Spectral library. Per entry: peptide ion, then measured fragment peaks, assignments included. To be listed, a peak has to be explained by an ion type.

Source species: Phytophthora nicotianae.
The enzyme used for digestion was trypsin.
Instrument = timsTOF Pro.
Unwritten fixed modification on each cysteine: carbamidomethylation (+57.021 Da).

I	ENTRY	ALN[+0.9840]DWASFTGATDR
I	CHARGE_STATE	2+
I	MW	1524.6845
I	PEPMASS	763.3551
Peak m/z | Abund | Annotation
415.184 | 0.143 | b4
488.178 | 0.083 | int(N[+0.9840]DWA)
519.253 | 0.140 | y5
601.261 | 0.232 | b5
620.304 | 0.459 | y6
672.306 | 0.469 | b6
767.369 | 0.396 | y7
854.403 | 1.000 | y8
925.440 | 0.560 | y9
1007.458 | 0.096 | b9
1111.520 | 0.463 | y10
1226.561 | 0.084 | y11
1341.575 | 0.572 | y12
1454.650 | 0.289 | y13
Posterior probability: 98%

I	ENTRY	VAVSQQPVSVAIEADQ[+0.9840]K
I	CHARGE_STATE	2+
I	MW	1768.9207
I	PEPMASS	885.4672
Peak m/z | Abund | Annotation
443.225 | 0.017 | int(VSQQ)
462.226 | 0.011 | y4
485.276 | 0.013 | b5
591.266 | 0.035 | y5
595.325 | 0.048 | b6-18
613.333 | 0.118 | b6
704.350 | 0.020 | y6
707.360 | 0.014 | y13^2
750.884 | 0.040 | y14^2
775.389 | 0.031 | y7
800.413 | 0.015 | y15^2
809.457 | 0.033 | b8
874.463 | 0.013 | y8
876.965 | 0.046 | precursor-17^2
961.488 | 0.047 | y9
1157.609 | 0.245 | y11
1285.675 | 0.033 | y12
1500.759 | 0.011 | y14
1769.932 | 1.000 | precursor
Posterior probability: 95%